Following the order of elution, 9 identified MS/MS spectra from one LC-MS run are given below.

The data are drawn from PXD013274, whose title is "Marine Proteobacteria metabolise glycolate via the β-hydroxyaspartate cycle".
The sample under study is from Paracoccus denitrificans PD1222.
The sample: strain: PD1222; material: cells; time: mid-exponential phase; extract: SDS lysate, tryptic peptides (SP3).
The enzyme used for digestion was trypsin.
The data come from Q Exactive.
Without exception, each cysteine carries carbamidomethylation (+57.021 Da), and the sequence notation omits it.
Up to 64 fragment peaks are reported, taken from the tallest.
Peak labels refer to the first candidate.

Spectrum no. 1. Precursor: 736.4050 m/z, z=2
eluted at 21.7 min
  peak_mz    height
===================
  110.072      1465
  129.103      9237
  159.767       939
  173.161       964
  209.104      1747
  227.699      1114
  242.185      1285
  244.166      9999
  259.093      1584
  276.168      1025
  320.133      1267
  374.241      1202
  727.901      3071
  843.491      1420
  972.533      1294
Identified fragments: y2 244.166, y1-H2O 129.103, precursor-NH3^2+ 727.901, b2 259.093, y8 843.491, y9 972.533, int. LK 242.185
Rank 1: EELKEATGELKPK, very likely, 90%

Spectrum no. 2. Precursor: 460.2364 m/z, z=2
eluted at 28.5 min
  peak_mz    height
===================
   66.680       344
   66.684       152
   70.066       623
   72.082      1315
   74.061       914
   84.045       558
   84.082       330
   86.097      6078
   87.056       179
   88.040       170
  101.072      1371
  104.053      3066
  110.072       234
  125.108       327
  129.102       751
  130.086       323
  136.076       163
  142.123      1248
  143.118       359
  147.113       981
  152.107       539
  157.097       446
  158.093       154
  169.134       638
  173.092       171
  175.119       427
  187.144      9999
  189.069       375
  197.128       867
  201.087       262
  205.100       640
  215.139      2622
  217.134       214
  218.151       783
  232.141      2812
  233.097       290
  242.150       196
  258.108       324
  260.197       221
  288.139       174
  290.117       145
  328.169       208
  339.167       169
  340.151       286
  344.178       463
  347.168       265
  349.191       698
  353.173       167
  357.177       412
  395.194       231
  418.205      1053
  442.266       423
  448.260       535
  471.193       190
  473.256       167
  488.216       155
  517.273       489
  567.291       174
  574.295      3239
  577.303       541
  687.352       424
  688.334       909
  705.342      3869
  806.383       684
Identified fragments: a2 187.144, immonium L/I 86.097, y7 705.342, y6 574.295, immonium M 104.053, y2 232.141, b2 215.139, immonium V 72.082, y4 418.205, immonium T 74.061, b7 688.334, b2-H2O 197.128, int. GV-CO 129.102, y8 806.383, int. TM-CO 205.100, y5 517.273, int. GV 157.097, y1 175.119, int. MG 189.069, int. TM 233.097, y3 347.168, b3-H2O 328.169, int. MGV 288.139, immonium D 88.040, y7^2+ 353.173, y1-NH3 158.093, int. TMG 290.117
Rank 1: LTMGVADGR, near certain, 99%

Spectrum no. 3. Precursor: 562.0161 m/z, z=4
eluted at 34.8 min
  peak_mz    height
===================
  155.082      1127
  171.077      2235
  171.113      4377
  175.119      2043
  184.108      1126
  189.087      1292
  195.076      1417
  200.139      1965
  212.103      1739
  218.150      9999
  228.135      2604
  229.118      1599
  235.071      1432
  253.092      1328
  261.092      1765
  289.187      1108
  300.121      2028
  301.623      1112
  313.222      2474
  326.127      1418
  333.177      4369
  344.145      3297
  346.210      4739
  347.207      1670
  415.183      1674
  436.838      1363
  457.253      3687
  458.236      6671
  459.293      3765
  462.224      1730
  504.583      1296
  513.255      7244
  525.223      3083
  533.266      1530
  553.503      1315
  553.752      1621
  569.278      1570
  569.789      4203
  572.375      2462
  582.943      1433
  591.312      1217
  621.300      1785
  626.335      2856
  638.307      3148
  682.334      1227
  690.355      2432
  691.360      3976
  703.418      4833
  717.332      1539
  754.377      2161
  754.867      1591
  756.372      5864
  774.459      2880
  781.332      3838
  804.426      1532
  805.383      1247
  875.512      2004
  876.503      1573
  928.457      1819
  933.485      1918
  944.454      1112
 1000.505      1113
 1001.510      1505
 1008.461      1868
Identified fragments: y2 218.150, y7 703.418, y4 346.210, y5 459.293, y8 774.459, y6 572.375, y9 875.512, y2-H2O 200.139, b2 212.103, y17^3+ 582.943, b2-NH3 195.076, y16^2+ 805.383, a2 184.108, y3 289.187
Rank 1: NPGVMHACGHDGHTAMLLGAAK, near certain, 99%

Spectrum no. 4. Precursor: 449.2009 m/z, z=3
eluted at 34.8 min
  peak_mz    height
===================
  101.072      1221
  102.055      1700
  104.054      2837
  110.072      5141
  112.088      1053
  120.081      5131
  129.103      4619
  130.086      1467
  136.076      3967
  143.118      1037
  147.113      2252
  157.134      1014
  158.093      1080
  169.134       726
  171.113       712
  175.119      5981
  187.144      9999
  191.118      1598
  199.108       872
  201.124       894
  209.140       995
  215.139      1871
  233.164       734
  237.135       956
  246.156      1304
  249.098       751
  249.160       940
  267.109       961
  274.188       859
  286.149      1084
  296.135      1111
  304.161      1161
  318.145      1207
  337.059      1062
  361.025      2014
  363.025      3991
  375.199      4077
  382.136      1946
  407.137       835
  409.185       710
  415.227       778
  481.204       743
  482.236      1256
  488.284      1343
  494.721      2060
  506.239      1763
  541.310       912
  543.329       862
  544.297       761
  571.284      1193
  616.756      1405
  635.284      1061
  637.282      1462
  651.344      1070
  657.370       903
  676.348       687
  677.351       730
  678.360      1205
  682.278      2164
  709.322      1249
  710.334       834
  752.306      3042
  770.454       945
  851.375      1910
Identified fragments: y1 175.119, immonium H 110.072, y3 375.199, y6 752.306, immonium M 104.054, y8^2+ 494.721, int. DEH 382.136, y7 851.375, y4 506.239, immonium E 102.055, y5 637.282, y10^2+ 616.756, b6 709.322, y2 304.161, y2-H2O 286.149, y1-NH3 158.093, immonium R-NH3 112.088, a2 201.124, int. DEHV 481.204
Rank 1: LDEHVDMMAER, near certain, 99%
Further peaks fit a co-eluting peptide: SAHVSIDPESM(ox)R, charge 3, m/z 448.88; its peaks: b3 296.135, y3 409.185, b5 482.236, y5 635.284

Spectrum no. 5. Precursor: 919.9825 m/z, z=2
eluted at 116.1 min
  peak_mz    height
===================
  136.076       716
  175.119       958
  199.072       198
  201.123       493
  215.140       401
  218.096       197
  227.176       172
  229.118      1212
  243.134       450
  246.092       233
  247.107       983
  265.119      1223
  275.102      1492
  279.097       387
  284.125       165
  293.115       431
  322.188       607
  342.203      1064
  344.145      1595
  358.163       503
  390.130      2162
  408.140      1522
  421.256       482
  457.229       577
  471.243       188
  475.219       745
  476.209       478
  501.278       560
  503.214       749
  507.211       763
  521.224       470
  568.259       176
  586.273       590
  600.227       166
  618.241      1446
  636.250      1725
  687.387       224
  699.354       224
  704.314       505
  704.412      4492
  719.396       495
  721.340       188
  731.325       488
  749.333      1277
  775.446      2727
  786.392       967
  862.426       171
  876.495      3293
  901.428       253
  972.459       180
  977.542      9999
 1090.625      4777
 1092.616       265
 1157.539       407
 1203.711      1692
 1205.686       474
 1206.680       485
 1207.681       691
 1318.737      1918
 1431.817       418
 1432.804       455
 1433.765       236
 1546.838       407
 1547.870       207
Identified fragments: y9 977.542, y10 1090.625, y6 704.412, y8 876.495, y7 775.446, b3-H2O 390.130, y12 1318.737, b5 636.250, y11 1203.711, int. DLD 344.145, b3 408.140, b2-H2O 275.102, b5-H2O 618.241, b6 749.333, a2 265.119, int. DL 229.118, int. LDL 342.203, y1 175.119, int. YDLD 507.211, b4-H2O 503.214, immonium Y 136.076, y2 322.188, int. DLDL 457.229, int. DL-CO 201.123, b6-H2O 731.325, y3 421.256, b4 521.224, b2 293.115, y13 1431.817, y14 1546.838, int. IT 215.140, int. YD 279.097, y6-NH3 687.387, a6 721.340, int. LI 227.176, b7 862.426
Rank 1: EYDLDLITTAPSVVFR, near certain, 99%

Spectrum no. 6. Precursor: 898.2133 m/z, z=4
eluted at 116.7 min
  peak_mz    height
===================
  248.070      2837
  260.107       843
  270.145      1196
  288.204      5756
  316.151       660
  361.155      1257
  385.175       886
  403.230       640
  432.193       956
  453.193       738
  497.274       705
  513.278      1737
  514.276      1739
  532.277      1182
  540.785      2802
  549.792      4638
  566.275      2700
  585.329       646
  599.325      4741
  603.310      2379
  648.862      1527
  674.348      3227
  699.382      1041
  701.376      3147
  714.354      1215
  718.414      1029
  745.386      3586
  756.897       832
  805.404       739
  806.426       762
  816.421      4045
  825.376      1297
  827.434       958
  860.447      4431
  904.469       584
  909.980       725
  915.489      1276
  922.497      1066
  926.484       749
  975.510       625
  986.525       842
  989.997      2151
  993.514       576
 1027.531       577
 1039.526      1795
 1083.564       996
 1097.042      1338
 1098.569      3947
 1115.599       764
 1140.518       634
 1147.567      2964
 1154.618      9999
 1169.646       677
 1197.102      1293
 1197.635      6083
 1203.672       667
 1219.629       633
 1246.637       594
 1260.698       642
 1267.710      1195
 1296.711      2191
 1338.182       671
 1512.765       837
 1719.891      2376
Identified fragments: y12 1154.618, b12 1197.635, y2 288.204, b12^2+ 599.325, b11^2+ 549.792, y17^2+ 860.447, y8 816.421, b11 1098.569, y7 745.386, y6 674.348, b6 701.376, y22^2+ 1147.567, b2 248.070, b11-H2O^2+ 540.785, int. PMSHL 566.275, y5 603.310, y17 1719.891, b13 1296.711, y19^2+ 989.997, y20^2+ 1039.526, b10^2+ 514.276, b13^2+ 648.862, y21^2+ 1097.042, y23^2+ 1197.102, y9 915.489, b3 361.155, y13 1267.710, y4 532.277, b14^2+ 699.382, b4 432.193, int. VC 260.107, y10 986.525, b15^2+ 756.897, b16^2+ 806.426, b9 926.484, int. PMSH 453.193, y18^2+ 909.980, int. PGATAV 497.274, a12 1169.646, b26^2+ 1338.182, int. VTD 316.151, y3 403.230, b19-H2O^2+ 975.510, y24^2+ 1246.637, b10 1027.531
Rank 1: SCLALRPGATAVVTDVCVPMSHLPAAVAAAAEDIR, near certain, 99%

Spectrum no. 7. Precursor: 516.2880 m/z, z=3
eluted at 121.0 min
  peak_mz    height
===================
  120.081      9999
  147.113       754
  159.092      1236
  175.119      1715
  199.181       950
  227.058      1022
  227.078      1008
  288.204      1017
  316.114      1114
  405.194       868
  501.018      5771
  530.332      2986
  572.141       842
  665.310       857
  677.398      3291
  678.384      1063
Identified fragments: immonium F 120.081, y5 677.398, y4 530.332, y1 175.119, int. DEA 316.114, y2 288.204, a2 199.181
Rank 1: ILDEALSQFLELR, very likely, 90%

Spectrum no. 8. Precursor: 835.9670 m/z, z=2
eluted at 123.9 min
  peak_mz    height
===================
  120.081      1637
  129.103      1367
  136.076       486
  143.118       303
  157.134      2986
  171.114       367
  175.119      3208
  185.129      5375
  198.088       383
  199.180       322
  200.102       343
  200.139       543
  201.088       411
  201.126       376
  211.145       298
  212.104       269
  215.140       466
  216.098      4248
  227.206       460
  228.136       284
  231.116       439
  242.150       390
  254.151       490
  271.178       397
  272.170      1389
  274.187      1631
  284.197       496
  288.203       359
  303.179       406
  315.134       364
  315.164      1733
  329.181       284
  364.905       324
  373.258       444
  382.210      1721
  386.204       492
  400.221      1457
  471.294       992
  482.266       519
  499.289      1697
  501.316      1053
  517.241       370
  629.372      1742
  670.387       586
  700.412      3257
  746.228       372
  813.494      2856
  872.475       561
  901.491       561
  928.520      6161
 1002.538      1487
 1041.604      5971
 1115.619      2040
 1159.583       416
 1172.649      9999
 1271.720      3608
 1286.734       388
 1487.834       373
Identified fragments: y10 1172.649, y8 928.520, y9 1041.604, b2 185.129, int. SQ 216.098, y11 1271.720, y6 700.412, y1 175.119, a2 157.134, y7 813.494, y5 629.372, int. SQV 315.164, b4-H2O 382.210, b5 499.289, y2 274.187, b4 400.221, y4 501.316, a5 471.294, int. QV-CO 200.139, b5-NH3 482.266, b3-H2O 254.151, y3 373.258, int. VM 231.116, int. SQ-H2O 198.088, int. LS 201.126, int. AQ 200.102, int. LSQ 329.181, int. QV 228.136
Rank 1: ALSQVMLDLAQQVVR, near certain, 99%

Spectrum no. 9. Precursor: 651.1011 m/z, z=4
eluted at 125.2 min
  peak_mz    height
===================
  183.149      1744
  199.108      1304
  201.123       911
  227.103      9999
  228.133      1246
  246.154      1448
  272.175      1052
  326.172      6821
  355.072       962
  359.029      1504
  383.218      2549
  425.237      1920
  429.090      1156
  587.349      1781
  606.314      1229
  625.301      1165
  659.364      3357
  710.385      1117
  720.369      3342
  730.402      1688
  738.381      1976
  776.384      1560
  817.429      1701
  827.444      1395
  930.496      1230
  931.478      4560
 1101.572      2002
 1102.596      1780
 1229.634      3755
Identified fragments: int. PE 227.103, int. PEV 326.172, y8 931.478, y11 1229.634, y5 659.364, b7-H2O 720.369, y3 383.218, y10 1101.572, b7 738.381, int. PEVV 425.237, y7 817.429, y6 730.402, y2 246.154, y15^2+ 827.444, int. PE-CO 199.108, int. VQ 228.133, b9-H2O 930.496, y11-H2O^2+ 606.314, a7 710.385
Rank 1: IGYIGSFPIPEVVQGINSAYIHAR, very likely, 90%